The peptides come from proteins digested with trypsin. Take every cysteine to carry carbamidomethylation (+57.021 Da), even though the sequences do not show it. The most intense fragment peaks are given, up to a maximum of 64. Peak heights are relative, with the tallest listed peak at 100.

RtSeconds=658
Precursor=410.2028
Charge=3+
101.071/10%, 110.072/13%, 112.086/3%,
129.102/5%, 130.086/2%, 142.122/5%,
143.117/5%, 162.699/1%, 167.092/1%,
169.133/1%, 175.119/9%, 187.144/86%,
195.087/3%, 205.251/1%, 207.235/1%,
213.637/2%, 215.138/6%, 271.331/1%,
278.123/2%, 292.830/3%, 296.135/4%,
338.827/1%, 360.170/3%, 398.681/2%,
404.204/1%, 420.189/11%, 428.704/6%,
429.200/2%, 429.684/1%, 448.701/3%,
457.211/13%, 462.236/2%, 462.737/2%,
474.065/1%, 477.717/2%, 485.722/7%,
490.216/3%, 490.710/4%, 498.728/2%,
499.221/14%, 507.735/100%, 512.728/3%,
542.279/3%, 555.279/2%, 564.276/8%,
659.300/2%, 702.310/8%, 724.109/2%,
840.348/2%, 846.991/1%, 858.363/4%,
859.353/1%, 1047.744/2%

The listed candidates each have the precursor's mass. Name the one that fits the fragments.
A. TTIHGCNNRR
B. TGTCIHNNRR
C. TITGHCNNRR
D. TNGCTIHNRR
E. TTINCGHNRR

Option C. The number of matched b and y ions is 4 for A, 2 for B, 7 for C, 2 for D and 3 for E.

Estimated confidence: 99%
Explained peaks: 175.119 = y1 | 360.170 = y5++ | 428.704 = y6++ | 457.211 = y7++ | 507.735 = y8++ | 338.827 = y8+++ | 564.276 = y9++ | 215.138 = b2 | 542.279 = y4-NH3 | 702.310 = y5-NH3 | 420.189 = y6-NH3++ | 448.701 = y7-NH3++ | 498.728 = y8-H2O++ | 499.221 = y8-NH3++ | 187.144 = a2 | 404.204 = prec-H2O+++ | 167.092 = int GH-CO | 195.087 = int GH | 278.123 = int TGH-H2O | 296.135 = int TGH | 110.072 = imm(H) | 112.086 = imm(R-NH3)